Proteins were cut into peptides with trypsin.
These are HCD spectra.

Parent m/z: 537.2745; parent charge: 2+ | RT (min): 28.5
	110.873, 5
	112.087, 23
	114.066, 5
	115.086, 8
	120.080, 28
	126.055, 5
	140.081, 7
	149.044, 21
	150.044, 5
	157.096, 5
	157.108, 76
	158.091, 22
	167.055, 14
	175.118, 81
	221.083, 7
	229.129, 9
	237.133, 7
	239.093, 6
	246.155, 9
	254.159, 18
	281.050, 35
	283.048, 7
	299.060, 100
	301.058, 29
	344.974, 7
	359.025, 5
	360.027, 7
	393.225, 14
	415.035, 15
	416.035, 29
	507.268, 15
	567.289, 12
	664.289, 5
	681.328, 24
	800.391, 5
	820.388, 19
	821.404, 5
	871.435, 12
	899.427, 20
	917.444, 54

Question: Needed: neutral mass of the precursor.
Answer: That works out to 1072.534 Da: (m/z − 1.00728) × 2.

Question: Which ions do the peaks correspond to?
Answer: imm. R-NH3 112.087; imm. F 120.080; y_1-H2O+ 157.108; y_1-NH3+ 158.091; y_1+ 175.118; y_2-NH3+ 229.129; b_2-NH3+ 237.133; y_2+ 246.155; b_2+ 254.159; y_3+ 393.225; y_4+ 507.268; b_5+ 567.289; b_6-NH3+ 664.289; b_6+ 681.328; y_7+ 820.388; a_8+ 871.435; b_8+ 899.427; y_8+ 917.444

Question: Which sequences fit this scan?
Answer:
  RPPSQ[+0.9840]NFAR (0.95)
  RPPSQN[+0.9840]FAR (0.05)

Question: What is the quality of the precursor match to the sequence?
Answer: Calculated m/z 537.2780 implies an error of -6.5 ppm.

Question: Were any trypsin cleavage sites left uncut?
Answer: No site was missed.

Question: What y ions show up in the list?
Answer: y1, y2, y3, y4, y7 and y8.

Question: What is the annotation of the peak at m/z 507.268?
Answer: At m/z 507.268: y_4+, corresponding to the last 4 residues (NFAR), charge 1+.